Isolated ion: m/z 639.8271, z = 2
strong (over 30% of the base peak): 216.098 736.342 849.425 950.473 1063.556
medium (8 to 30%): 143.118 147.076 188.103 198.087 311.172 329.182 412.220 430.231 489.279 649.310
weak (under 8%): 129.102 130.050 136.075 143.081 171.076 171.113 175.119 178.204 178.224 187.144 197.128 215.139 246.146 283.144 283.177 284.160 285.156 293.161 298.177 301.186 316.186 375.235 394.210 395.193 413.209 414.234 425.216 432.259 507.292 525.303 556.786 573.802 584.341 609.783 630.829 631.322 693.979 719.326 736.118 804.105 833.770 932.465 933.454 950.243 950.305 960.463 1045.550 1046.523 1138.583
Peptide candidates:
#1 NTLTLSC(+57.02)GGSLR (prob. 0.99)
PTMs: carbamidomethylation on C7
Chemical formula: C51H91N17O19S
Monoisotopic mass: 1277.6398 Da
Error: -0.1 ppm
Explained intensity: 79%
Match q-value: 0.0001
Neutral mass: 1277.640 Da
Order not fixed by the main ion series: N1-T2, S10-L11
Identified fragments: y1 175.119; int. TL-CO 187.144; a2 188.103; int. TL-H2O 197.128; b2-H2O 198.087; int. TL 215.139; b2 216.098; int. TLT-H2O 298.177; a3 301.186; b3-H2O 311.172; int. TLT 316.186; b3 329.182; y3 375.235; b4-H2O 412.220; y8²⁺ 425.216; b4 430.231; y4 432.259; y5 489.279; b5-H2O 525.303; y11-H2O²⁺ 573.802; y6 649.310; y7 736.342; y8 849.425; y9-H2O 932.465; y9-NH3 933.454; y9 950.473; y10-H2O 1045.550; y10-NH3 1046.523; y10 1063.556

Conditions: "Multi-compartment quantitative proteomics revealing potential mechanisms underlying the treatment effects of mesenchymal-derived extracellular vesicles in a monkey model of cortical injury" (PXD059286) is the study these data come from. Taxonomy: Macaca mulatta. Experimental condition: material: depleted plasma; health: cortical injury of primary motor cortex; time: 14 days after injury (before second infusion). Cleaved with trypsin. Note that the data were acquired on Orbitrap Fusion Lumos with HCD fragmentation.